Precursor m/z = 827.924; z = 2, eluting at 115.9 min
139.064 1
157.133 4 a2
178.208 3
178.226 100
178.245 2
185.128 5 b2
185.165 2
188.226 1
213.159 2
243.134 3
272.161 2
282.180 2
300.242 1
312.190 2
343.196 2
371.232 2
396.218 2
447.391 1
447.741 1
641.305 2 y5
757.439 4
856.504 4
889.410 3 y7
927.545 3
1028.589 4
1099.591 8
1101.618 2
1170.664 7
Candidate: AILEEPITFAEMYK, 0.60
Precursor neutral mass: 1653.833 Da

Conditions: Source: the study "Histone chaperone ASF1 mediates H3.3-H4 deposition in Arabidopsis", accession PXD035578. The sample derives from Arabidopsis thaliana. The sample: strain: Col-0; method: IP-MS, 140 min gradient, Orbitrap. Peptides were produced with trypsin as the protease. The experiment used HCD for fragmentation.